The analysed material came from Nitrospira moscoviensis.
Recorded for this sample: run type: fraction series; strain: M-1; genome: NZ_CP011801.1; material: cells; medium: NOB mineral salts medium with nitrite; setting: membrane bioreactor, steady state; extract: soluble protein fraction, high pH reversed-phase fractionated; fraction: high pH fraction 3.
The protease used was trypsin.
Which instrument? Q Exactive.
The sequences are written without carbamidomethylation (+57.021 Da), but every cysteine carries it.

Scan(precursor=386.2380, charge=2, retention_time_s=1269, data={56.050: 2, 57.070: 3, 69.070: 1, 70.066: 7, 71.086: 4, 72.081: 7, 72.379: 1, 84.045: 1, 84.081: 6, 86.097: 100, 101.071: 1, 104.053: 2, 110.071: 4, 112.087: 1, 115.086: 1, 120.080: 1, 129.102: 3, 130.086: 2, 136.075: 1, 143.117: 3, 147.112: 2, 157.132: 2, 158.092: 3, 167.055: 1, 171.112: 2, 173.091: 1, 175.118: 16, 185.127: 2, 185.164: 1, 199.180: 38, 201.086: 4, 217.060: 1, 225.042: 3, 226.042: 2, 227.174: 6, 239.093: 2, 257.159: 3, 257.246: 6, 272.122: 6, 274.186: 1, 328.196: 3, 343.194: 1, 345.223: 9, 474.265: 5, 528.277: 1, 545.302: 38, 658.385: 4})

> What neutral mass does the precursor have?
First m/z − 1.00728, then × 2: 770.461 Da.

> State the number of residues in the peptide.
7 residues.

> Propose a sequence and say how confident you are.
LIAEAVR, almost certain, 99%

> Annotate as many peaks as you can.
72.081 is V immonium, 84.045 is E-H2O immonium, 86.097 is L/I immonium, 112.087 is R-NH3 immonium, 143.117 is AV-CO internal, 157.132 is IA-CO internal, 158.092 is y1-NH3, 171.112 is AV internal, 173.091 is AE-CO internal, 175.118 is y1, 185.127 is IA internal, 199.180 is a2, 201.086 is AE internal, 227.174 is b2, 257.159 is y2-NH3, 272.122 is AEA internal, 274.186 is y2, 328.196 is y3-NH3, 345.223 is y3, 474.265 is y4, 528.277 is y5-NH3, 545.302 is y5, 658.385 is y6

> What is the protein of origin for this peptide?
Methionine synthase (metH, A0A0K2GCU2), residues 324 to 330.

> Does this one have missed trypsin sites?
No missed cleavages.

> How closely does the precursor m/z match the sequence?
Referenced to the computed m/z of 386.2398, the error is -4.6 ppm.